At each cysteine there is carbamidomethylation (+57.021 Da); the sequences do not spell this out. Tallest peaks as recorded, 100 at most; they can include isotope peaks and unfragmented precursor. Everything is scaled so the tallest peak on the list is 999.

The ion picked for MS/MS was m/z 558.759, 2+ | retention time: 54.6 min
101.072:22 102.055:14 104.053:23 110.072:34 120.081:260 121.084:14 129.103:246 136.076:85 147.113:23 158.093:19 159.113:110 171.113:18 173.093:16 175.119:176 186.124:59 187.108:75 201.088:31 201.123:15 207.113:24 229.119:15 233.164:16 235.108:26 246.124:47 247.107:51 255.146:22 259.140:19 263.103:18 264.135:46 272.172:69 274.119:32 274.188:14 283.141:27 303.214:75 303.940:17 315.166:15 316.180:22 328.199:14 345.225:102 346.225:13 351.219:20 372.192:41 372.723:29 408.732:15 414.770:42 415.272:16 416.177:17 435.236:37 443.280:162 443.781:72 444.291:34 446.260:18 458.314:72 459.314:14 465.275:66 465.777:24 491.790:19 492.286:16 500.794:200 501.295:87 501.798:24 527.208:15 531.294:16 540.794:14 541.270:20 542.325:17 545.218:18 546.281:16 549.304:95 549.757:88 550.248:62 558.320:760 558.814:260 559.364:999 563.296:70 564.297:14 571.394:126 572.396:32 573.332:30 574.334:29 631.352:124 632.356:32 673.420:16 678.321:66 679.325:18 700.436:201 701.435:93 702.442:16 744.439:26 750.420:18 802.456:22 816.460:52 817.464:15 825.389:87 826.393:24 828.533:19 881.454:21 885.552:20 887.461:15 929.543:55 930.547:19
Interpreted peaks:
175.119  y1
272.172  y2
435.236  y3
563.296  y4
678.321  y5
825.389  y6
158.093  y1-NH3
255.146  y2-NH3
274.119  b2-H2O
101.072  a1
264.135  a2
549.757  parent-H2O 2+
550.248  parent-NH3 2+
120.081  imm(F)
136.076  imm(Y)
121.084  imm(F) isotope
564.297  y4 isotope
679.325  y5 isotope
826.393  y6 isotope
Candidates: {"QYFDQYPR": "99%"}
Modifications: none | Molecular formula: C52H69N13O15 | Theoretical neutral mass: 1115.5036 Da | Intensity explained: 18% | Bond coverage: 6 of 7 | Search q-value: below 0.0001 | Protein: Tight junction protein 1 (Tjp1, P39447) | Position in protein: 1189-1196 | Taxon: Mus musculus | Residues the ladder does not order: Q1-Y2

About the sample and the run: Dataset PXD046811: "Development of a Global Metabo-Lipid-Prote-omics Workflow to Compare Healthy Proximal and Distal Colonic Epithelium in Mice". Sample source (organism): Mus musculus. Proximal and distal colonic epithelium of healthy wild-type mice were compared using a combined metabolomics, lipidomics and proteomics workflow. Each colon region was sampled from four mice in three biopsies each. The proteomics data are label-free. Recorded for this sample: genotype: wild type; health: healthy. Peptides were generated by digestion with trypsin. Run on Q Exactive HF-X, fragmented with HCD.